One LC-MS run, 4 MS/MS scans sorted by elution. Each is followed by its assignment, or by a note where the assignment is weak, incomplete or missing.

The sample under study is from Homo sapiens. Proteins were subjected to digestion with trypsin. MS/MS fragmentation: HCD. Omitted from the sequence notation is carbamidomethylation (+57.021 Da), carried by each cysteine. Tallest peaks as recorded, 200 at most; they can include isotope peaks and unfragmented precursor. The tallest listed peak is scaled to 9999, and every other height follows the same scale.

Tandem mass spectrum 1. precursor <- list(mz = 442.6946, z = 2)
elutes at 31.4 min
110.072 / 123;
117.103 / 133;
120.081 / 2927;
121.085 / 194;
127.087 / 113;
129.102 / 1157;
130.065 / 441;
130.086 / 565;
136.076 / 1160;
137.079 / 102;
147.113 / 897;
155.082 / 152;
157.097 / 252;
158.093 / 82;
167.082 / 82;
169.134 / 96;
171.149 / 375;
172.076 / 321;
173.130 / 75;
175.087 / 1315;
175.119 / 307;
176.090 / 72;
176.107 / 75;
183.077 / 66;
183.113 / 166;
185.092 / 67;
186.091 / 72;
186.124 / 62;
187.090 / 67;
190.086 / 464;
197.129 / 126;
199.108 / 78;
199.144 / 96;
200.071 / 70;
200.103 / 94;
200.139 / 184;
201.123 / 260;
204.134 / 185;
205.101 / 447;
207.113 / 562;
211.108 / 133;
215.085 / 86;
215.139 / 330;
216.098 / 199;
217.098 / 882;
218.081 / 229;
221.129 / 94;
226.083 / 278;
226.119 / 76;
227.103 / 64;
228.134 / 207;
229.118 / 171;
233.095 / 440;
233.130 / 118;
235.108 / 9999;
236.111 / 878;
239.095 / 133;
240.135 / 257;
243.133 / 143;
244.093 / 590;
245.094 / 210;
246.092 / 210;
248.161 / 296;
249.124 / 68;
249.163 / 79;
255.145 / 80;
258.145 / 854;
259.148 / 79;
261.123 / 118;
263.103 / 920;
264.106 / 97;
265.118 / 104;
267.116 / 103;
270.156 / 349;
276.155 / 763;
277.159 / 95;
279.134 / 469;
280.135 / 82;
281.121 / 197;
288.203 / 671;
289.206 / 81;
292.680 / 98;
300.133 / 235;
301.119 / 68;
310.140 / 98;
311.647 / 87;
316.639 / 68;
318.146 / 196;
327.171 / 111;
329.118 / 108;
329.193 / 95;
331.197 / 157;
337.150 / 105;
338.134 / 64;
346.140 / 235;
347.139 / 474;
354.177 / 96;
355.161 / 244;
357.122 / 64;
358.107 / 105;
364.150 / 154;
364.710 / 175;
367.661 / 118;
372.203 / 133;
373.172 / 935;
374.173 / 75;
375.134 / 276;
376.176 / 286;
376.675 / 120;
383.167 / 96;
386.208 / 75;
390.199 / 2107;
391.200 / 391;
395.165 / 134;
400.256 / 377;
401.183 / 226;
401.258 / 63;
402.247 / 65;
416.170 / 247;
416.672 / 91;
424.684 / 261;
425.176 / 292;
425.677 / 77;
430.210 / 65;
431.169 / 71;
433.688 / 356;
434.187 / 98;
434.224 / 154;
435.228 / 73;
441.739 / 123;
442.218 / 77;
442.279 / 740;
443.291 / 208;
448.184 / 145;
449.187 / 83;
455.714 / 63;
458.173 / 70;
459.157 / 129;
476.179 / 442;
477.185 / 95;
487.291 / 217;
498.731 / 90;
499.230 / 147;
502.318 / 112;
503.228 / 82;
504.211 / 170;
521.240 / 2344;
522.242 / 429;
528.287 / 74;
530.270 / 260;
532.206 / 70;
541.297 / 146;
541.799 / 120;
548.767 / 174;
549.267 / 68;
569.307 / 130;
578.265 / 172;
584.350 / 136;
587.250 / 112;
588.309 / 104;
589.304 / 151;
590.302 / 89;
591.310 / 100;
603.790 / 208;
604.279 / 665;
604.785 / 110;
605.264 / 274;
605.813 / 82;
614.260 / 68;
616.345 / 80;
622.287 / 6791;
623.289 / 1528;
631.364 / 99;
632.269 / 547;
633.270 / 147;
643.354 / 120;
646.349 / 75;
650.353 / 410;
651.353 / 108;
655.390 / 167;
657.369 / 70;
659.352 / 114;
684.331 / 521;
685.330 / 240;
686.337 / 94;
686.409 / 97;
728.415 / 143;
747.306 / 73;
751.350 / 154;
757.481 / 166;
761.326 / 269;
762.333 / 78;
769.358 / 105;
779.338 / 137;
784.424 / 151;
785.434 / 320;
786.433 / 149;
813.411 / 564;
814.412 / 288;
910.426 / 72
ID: N(deam)FTMNEK, near certain
Fragment ions:
147.113,y1
276.155,y2
390.199,y3
521.240,y4
261.123,y4 2+
622.287,y5
311.647,y5 2+
769.358,y6
263.103,b2
364.150,b3
129.102,y1-H2O
130.086,y1-NH3
258.145,y2-H2O
373.172,y3-NH3
503.228,y4-H2O
504.211,y4-NH3
604.279,y5-H2O
605.264,y5-NH3
751.350,y6-H2O
376.176,y6-H2O 2+
346.140,b3-H2O
235.108,a2
433.688,precursor-H2O 2+
205.101,int. TM-CO
215.085,int. TM-H2O
216.098,int. NE-CO
221.129,int. FT-CO
226.083,int. NE-H2O
233.095,int. TM
244.093,int. NE
246.092,int. MN
249.124,int. FT
347.139,int. TMN
357.122,int. MNE-H2O
375.134,int. MNE
476.179,int. TMNE
120.081,imm. F
121.085,imm. F M+1
236.111,a2 M+1
245.094,int. NE M+1
259.148,y2-H2O M+1
264.106,b2 M+1
277.159,y2 M+1
374.173,y3-NH3 M+1
376.675,y6-H2O 2+ M+1
391.200,y3 M+1
434.187,precursor-H2O 2+ M+1
477.185,int. TMNE M+1
522.242,y4 M+1
623.289,y5 M+1

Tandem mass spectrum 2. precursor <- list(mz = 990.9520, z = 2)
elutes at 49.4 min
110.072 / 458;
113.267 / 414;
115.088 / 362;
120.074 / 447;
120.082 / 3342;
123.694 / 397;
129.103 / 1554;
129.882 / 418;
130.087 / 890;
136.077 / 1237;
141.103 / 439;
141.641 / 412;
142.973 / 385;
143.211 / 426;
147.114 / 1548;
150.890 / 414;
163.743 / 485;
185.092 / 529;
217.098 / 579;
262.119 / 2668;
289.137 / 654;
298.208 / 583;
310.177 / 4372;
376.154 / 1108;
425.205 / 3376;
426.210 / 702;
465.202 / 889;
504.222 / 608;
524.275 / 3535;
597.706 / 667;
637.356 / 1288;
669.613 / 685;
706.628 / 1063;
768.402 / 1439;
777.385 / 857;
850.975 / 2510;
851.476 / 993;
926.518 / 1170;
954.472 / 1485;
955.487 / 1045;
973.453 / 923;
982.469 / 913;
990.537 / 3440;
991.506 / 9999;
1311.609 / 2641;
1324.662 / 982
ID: FNSGTYNN(deam)QWMIVDYK, long shot / FNSGTYN(deam)NQWMIVDYK, long shot / FNSGTYNNQWMIVDYK picked at isotope +1, long shot / FNSGTYNNQ(deam)WMIVDYK, long shot
Fragment ions under the best match:
147.114,y1
310.177,y2
425.205,y3
524.275,y4
637.356,y5
768.402,y6
954.472,y7
1311.609,y10
262.119,b2
129.103,y1-H2O
130.087,y1-NH3
120.082,imm. F
136.077,imm. Y
426.210,y3 M+1

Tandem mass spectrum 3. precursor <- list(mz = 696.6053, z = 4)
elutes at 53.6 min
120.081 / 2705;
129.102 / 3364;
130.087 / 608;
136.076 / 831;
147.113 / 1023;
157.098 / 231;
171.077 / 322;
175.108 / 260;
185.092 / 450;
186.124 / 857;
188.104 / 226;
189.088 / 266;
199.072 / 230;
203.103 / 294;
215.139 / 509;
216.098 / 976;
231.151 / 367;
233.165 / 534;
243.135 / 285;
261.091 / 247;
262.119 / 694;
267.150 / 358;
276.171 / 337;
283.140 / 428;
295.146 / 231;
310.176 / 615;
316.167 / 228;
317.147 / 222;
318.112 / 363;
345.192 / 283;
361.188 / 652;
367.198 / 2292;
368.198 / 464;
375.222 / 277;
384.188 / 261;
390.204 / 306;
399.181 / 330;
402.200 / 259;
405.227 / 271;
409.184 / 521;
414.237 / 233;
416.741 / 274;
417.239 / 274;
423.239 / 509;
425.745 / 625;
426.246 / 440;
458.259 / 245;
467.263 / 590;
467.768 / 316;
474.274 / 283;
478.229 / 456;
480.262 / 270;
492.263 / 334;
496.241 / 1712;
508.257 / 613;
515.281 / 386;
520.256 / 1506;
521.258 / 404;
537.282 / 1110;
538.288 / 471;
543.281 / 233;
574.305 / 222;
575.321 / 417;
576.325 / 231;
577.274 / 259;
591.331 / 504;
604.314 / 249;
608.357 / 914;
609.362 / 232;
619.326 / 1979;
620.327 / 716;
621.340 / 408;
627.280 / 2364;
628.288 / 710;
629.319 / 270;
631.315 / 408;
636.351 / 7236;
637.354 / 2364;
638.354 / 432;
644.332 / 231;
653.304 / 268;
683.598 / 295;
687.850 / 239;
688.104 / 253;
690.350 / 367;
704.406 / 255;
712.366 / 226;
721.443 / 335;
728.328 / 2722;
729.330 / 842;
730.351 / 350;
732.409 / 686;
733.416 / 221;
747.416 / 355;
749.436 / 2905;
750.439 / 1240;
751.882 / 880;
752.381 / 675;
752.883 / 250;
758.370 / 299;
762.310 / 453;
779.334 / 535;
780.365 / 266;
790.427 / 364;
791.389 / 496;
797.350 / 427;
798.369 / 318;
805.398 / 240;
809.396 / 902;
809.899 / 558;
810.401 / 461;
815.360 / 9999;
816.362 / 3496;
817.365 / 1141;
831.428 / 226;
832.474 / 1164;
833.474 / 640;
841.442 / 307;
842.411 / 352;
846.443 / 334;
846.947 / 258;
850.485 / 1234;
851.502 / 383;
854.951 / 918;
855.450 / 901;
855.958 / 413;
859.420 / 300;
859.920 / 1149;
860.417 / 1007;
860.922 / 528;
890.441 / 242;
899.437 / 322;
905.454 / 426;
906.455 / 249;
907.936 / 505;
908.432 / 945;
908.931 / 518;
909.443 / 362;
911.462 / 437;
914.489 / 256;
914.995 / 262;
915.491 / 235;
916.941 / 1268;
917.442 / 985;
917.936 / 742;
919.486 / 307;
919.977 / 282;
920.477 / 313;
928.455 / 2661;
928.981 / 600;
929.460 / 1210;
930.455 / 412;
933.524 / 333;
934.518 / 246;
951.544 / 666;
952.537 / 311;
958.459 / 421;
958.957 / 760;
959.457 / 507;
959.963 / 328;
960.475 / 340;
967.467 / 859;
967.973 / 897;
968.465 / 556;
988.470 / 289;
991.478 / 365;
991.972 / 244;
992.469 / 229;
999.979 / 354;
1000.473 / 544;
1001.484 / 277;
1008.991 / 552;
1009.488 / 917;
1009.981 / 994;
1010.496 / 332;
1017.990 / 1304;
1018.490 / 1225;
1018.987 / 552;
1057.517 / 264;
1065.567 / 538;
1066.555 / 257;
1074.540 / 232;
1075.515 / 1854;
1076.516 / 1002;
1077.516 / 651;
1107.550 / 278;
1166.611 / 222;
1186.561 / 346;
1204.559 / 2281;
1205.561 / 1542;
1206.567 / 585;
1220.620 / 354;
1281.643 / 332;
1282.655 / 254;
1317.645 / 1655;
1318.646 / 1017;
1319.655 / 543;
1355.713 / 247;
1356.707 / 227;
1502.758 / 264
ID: KFFNVLTTNTDGKIEFISTMEGYK, near certain
Fragment ions:
147.113,y1
310.176,y2
367.198,y3
496.241,y4
627.280,y5
728.328,y6
815.360,y7
1075.515,y9
1204.559,y10
1317.645,y11
1502.758,y13
751.882,y13 2+
809.396,y14 2+
859.920,y15 2+
916.941,y16 2+
967.467,y17 2+
1017.990,y18 2+
1074.540,y19 2+
276.171,b2
423.239,b3
537.282,b4
636.351,b5
749.436,b6
375.222,b6 2+
850.485,b7
425.745,b7 2+
1065.567,b9
1166.611,b10
1281.643,b11
790.427,b14 2+
854.951,b15 2+
619.326,b16 3+
129.102,y1-H2O
130.087,y1-NH3
478.229,y4-H2O
797.350,y7-H2O
399.181,y7-H2O 2+
907.936,y16-H2O 2+
908.432,y16-NH3 2+
958.459,y17-H2O 2+
958.957,y17-NH3 2+
1008.991,y18-H2O 2+
405.227,b3-H2O
520.256,b4-NH3
732.409,b6-NH3
832.474,b7-H2O
416.741,b7-H2O 2+
933.524,b8-H2O
467.263,b8-H2O 2+
846.443,b15-NH3 2+
919.486,b16-H2O 2+
608.357,a5
721.443,a6
171.077,int. ST-H2O
175.108,int. TT-CO
185.092,int. TT-H2O
186.124,int. GK
188.104,int. TN-CO
189.088,int. ST
203.103,int. TT
215.139,int. LT
216.098,int. TN
243.135,int. IE
261.091,int. ME
262.119,int. FN
267.150,int. FF-CO
295.146,int. FF
317.147,int. TTN
318.112,int. MEG
361.188,int. FNV
390.204,int. IEF
402.200,int. TDGK
414.237,int. DGKI
474.274,int. FNVL
508.257,int. FFNV
120.081,imm. F
136.076,imm. Y
368.198,y3 M+1
417.239,b7-H2O 2+ M+1
426.246,b7 2+ M+1
467.768,b8-H2O 2+ M+1
521.258,b4-NH3 M+1
538.288,b4 M+1
609.362,a5 M+1
628.288,y5 M+1
637.354,b5 M+1
638.354,b5 M+2
729.330,y6 M+1
733.416,b6-NH3 M+1
750.439,b6 M+1
752.381,y13 2+ M+1
752.883,y13 2+ M+2
809.899,y14 2+ M+1
810.401,y14 2+ M+2
816.362,y7 M+1
817.365,y7 M+2
833.474,b7-H2O M+1
846.947,b15-NH3 2+ M+1
855.450,b15 2+ M+1
855.958,b15 2+ M+2
860.417,y15 2+ M+1
860.922,y15 2+ M+2
908.931,y16-NH3 2+ M+1
917.442,y16 2+ M+1
917.936,y16 2+ M+2
959.457,y17-NH3 2+ M+1
959.963,y17-NH3 2+ M+2
967.973,y17 2+ M+1
1009.488,y18-H2O 2+ M+1
1009.981,y18-H2O 2+ M+2
1018.490,y18 2+ M+1
1018.987,y18 2+ M+2
1076.516,y9 M+1
1077.516,y9 M+2
1205.561,y10 M+1
1206.567,y10 M+2
1282.655,b11 M+1
1318.646,y11 M+1
1319.655,y11 M+2

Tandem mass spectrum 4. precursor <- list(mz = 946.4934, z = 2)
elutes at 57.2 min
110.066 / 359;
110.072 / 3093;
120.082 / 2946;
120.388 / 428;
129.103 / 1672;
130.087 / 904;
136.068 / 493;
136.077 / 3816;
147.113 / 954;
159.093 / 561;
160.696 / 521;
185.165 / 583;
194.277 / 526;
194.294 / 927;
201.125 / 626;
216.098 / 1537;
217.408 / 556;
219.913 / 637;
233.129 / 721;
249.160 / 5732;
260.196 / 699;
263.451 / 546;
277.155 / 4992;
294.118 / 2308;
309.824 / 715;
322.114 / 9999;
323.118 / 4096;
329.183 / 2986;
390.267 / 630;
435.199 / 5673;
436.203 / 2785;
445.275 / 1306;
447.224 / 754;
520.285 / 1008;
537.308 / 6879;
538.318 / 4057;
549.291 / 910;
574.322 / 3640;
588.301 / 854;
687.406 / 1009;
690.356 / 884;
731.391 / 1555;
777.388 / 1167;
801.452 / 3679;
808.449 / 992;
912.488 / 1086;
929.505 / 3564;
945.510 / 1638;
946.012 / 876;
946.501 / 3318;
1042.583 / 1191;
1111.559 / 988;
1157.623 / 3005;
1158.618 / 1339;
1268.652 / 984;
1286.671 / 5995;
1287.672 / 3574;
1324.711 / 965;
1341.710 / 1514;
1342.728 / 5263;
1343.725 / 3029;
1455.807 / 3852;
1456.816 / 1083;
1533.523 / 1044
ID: YITNLEDLQNIENALK picked at isotope +1, very likely
Fragment ions:
147.113,y1
260.196,y2
445.275,y4
574.322,y5
687.406,y6
801.452,y7
929.505,y8
1042.583,y9
1157.623,y10
1286.671,y11
277.155,b2
129.103,y1-H2O
130.087,y1-NH3
912.488,y8-NH3
1268.652,y11-H2O
588.301,b5-NH3
249.160,a2
329.183,int. ITN
136.077,imm. Y
1158.618,y10 M+1
1287.672,y11 M+1